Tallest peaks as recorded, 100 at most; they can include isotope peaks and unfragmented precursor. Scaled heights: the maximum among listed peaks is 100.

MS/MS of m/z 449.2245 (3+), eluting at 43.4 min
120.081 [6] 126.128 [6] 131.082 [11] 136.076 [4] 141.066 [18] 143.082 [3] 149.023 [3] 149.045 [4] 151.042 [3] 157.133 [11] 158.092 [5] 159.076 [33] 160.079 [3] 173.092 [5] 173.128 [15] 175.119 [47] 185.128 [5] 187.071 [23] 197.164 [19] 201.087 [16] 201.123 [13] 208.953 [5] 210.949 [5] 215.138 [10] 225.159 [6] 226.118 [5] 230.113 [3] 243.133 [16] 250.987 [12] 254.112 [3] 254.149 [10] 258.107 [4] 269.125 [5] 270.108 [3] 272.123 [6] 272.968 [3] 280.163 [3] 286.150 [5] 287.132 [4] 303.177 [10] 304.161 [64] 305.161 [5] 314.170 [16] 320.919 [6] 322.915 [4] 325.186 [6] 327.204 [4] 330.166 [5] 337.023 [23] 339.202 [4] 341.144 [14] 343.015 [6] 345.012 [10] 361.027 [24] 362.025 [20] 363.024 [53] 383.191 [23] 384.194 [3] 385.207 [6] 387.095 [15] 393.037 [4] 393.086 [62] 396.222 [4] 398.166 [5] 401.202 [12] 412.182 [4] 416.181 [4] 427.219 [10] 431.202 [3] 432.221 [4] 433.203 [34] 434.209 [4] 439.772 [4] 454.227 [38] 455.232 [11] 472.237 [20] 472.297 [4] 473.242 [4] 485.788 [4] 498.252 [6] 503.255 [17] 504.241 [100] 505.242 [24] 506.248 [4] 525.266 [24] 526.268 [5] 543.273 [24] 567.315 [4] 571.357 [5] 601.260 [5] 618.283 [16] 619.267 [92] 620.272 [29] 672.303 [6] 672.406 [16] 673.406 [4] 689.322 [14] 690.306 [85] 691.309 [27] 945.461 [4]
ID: ASLEAAIADAEQ(+0.98)R
Reliability: 0.98
Other candidates: none
Elemental formula: C55H92N16O23; Theoretical neutral mass: 1344.6521 Da; Precursor error: -0.3 ppm; Bonds covered: 10 of 12; Protein match: Keratin, type II cytoskeletal 8 (KRT8, P05787); Residues: 329-341; Measured neutral mass: 1344.652 Da
Fragment ions:
175.119,y1
304.161,y2
433.203,y3
504.241,y4
619.267,y5
690.306,y6
945.461,y9
159.076,b2
401.202,b4
472.237,b5
543.273,b6
158.092,y1-NH3
286.150,y2-H2O
287.132,y2-NH3
416.181,y3-NH3
601.260,y5-H2O
141.066,b2-H2O
254.149,b3-H2O
383.191,b4-H2O
454.227,b5-H2O
525.266,b6-H2O
131.082,a2
143.082,internal-AA
157.133,internal-AI-CO
173.092,internal-EA-CO
173.128,internal-SL-CO
185.128,internal-AI
187.071,internal-AD
201.087,internal-EA
201.123,internal-SL
215.138,internal-LE-CO
243.133,internal-LE
254.112,internal-EAA-H2O
258.107,internal-ADA
272.123,internal-EAA
314.170,internal-LEA
327.204,internal-AAIA
330.166,internal-SLE
385.207,internal-LEAA
160.079,b2 iso1
305.161,y2 iso1
384.194,b4-H2O iso1
434.209,y3 iso1
455.232,b5-H2O iso1
473.242,b5 iso1
505.242,y4 iso1
506.248,y4 iso2
526.268,b6-H2O iso1
620.272,y5 iso1
691.309,y6 iso1

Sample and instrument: Species: Homo sapiens. The sample was digested using trypsin. Mass spectrometer: Q Exactive. Fragmentation method: HCD.